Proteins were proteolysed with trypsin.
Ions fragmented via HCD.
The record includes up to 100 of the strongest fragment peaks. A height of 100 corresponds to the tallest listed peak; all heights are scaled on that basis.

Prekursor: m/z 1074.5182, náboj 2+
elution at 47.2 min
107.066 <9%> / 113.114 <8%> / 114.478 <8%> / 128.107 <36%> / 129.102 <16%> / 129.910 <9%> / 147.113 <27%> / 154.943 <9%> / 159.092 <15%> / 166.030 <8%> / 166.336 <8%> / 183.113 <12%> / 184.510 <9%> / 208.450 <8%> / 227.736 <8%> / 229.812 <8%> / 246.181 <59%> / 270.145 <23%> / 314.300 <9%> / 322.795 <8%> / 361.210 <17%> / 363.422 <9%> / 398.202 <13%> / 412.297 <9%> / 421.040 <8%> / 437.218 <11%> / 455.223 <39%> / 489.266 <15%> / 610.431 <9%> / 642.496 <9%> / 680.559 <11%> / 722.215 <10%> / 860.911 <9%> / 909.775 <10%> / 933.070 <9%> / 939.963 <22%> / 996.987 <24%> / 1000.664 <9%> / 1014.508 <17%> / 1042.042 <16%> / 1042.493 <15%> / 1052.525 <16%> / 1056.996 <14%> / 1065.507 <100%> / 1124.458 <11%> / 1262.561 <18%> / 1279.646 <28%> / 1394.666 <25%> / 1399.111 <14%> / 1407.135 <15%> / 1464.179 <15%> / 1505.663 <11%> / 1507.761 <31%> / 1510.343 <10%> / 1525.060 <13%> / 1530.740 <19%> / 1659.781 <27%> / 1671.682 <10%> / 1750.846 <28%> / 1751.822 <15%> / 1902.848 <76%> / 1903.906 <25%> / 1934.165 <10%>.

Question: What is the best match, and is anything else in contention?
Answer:
  [+42.0106]-INQGWLDSSRSLMEQDVK [99%]

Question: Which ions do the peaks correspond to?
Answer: 147.11 y1, 246.18 y2, 361.21 y3, 489.27 y4, 1279.65 y11, 1394.67 y12, 1507.76 y13, 1750.85 y15, 939.96 y16²⁺, 996.99 y17²⁺, 270.15 b2, 398.20 b3, 455.22 b4, 1530.74 b13, 1659.78 b14, 1902.85 b16, 129.10 y1-H2O, 437.22 b4-H2O, 128.11 a1, 1065.51 p-H2O²⁺, 159.09 imm(W)

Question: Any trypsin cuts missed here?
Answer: The sequence shows 1: after R10.

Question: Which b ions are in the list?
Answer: b2, b3, b4, b13, b14 and b16.